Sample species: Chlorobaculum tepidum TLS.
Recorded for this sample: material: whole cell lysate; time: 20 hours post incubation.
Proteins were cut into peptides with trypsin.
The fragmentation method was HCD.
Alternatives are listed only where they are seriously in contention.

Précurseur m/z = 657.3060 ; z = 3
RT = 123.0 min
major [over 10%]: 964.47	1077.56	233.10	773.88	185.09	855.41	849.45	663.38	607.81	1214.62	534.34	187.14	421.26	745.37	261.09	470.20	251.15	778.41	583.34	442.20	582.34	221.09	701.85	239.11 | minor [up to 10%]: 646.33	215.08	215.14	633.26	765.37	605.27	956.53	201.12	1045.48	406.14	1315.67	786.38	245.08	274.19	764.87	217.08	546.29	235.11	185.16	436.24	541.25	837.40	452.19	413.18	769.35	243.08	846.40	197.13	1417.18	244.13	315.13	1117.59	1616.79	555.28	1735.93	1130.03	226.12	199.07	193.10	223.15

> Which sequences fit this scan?
EMYGSSTHLDADELFVR
Assignment confidence: 99%

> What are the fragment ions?
| m/z | ion |
|---|---|
| 274.19 | y2 |
| 421.26 | y3 |
| 534.34 | y4 |
| 663.38 | y5 |
| 778.41 | y6 |
| 849.45 | y7 |
| 964.47 | y8 |
| 1077.56 | y9 |
| 1214.62 | y10 |
| 607.81 | y10^2+ |
| 1315.67 | y11 |
| 701.85 | y12^2+ |
| 745.37 | y13^2+ |
| 773.88 | y14^2+ |
| 855.41 | y15^2+ |
| 261.09 | b2 |
| 764.87 | y14-H2O^2+ |
| 846.40 | y15-H2O^2+ |
| 243.08 | b2-H2O |
| 406.14 | b3-H2O |
| 233.10 | a2 |
| 193.10 | int. YG-CO |
| 217.08 | int. DE-CO |
| 221.09 | int. YG |
| 223.15 | int. HL-CO |
| 239.11 | int. TH |
| 245.08 | int. DE |
| 251.15 | int. HL |
| 413.18 | int. SSTH |
| 765.37 | y14-H2O^2+ 13C |